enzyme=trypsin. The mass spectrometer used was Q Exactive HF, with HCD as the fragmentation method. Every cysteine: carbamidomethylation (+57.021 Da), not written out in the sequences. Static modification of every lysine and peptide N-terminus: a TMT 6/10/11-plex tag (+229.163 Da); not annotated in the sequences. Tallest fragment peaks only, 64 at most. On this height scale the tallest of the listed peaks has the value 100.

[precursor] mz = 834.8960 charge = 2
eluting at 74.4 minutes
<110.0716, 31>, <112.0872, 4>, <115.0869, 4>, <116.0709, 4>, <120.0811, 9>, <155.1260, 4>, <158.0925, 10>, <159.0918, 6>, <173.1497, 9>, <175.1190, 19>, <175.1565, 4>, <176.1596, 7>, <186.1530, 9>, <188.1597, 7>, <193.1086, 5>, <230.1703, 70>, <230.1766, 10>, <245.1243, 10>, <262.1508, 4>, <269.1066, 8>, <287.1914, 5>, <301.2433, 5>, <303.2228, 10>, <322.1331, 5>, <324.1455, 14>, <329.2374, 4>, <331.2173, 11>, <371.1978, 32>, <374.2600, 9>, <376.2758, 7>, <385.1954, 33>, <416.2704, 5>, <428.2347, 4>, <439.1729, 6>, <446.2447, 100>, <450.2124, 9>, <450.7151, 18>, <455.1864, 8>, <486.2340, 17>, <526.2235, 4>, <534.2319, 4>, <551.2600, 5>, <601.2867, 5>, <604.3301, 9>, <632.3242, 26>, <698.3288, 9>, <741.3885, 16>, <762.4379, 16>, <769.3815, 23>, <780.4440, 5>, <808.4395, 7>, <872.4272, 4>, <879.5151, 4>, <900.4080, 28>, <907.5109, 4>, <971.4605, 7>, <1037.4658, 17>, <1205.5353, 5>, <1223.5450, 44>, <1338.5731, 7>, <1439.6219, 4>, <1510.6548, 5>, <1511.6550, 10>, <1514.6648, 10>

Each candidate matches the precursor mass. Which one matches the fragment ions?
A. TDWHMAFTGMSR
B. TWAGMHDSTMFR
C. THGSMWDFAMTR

TDWHMAFTGMSR, candidate A. Match counts for b and y ions: 14 for A, 3 for B and 3 for C.

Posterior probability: 0.99
Annotated peaks: 175.12 is y1, 262.15 is y2, 450.21 is y4, 551.26 is y5, 698.33 is y6, 1037.47 is y9, 1223.55 is y10, 1338.57 is y11, 331.22 is b1, 446.24 is b2, 632.32 is b3, 769.38 is b4, 971.46 is b6, 486.23 is b6++, 158.09 is y1-NH3, 245.12 is y2-NH3, 534.23 is y5-NH3, 1205.54 is y10-H2O, 428.23 is b2-H2O, 601.29 is b8-H2O++, 303.22 is a1, 604.33 is a3, 741.39 is a4, 269.11 is int HM, 324.15 is int WH, 439.17 is int DWH, 455.19 is int WHM, 526.22 is int WHMA, 110.07 is imm H, 112.09 is imm R-NH3, 120.08 is imm F, 159.09 is imm W, 230.17 is tag ion